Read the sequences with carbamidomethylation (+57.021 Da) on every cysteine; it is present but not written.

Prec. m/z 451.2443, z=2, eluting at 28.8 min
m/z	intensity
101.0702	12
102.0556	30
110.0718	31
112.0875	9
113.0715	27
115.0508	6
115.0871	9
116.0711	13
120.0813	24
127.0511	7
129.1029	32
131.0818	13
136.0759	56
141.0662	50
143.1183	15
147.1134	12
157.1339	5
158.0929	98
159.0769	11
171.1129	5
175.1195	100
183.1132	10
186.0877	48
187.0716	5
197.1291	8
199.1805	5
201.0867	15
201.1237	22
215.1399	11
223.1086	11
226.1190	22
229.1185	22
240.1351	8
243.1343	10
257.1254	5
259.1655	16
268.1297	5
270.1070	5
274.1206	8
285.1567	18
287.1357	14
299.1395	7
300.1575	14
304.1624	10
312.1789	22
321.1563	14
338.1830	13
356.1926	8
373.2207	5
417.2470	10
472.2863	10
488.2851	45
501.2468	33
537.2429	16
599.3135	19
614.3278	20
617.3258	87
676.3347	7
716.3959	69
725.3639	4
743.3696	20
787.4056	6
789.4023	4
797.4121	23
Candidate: NAVEALER
Match probability: 99%
Mods: none; Molecular formula: C37H64N12O14; Mass error: +8.4 ppm; Share of listed intensity explained: 52%
Fragment ions: 102.0556 -> Imm-E | 112.0875 -> Imm-R-NH3 | 143.1183 -> internal AV-CO | 158.0929 -> a2 | 171.1129 -> internal AV | 175.1195 -> y1 | 186.0877 -> b2 | 201.0867 -> internal EA | 201.1237 -> internal VE-CO | 215.1399 -> internal LE-CO | 229.1185 -> internal VE | 243.1343 -> internal LE | 268.1297 -> b3-NH3 | 285.1567 -> b3 | 287.1357 -> y2-NH3 | 300.1575 -> internal AVE | 304.1624 -> y2 | 417.2470 -> y3 | 488.2851 -> y4 | 599.3135 -> y5-H2O | 617.3258 -> y5 | 716.3959 -> y6

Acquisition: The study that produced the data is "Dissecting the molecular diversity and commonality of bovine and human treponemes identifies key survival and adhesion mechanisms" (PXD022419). Protein digestion was performed with trypsin. These spectra were measured on Q Exactive.